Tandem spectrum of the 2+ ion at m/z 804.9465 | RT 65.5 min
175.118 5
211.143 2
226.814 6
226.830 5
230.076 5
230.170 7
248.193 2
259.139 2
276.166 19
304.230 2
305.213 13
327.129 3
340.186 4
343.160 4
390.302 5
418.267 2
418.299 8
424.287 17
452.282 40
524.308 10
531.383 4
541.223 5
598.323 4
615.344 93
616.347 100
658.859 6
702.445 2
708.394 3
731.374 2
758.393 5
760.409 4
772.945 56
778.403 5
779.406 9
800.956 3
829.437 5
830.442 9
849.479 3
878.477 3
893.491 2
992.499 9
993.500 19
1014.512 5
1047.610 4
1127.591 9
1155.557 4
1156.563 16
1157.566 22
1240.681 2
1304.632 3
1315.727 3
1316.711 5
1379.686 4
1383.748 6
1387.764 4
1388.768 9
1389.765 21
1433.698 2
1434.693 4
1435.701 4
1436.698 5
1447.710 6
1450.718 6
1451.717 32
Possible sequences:
  [TMTpro]-IIGGGM[Oxidation]PVGAFGGR - probable
Molecular formula: C65[13C]7H118N18[15N]2O19S
Monoisotopic mass: 1607.8778 Da
Explained intensity: 17%
Backbone bonds with an ion: 5 of 13
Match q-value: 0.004
Neutral mass: 1607.878 Da
Fragment ions: 175.118 y1 | 305.213 whole tag | 390.302 a1 | 418.299 b1 | 531.383 b2 | 702.445 b5 | 760.409 y8 | 772.945 precursor-CH4SO++ | 849.479 b6 | 1014.512 y12-CH4SO | 1127.591 y13-CH4SO
Likely interfering peptide: [TMTpro]-FPNDVDPIETR, 2+, precursor 803.92. Ions: 276.166 y2 | 615.344 y5 | 778.403 b4 | 829.437 y7 | 992.499 b6 | 1155.557 y10

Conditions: The sample was digested using trypsin. Instrument for these spectra: Orbitrap Fusion Lumos.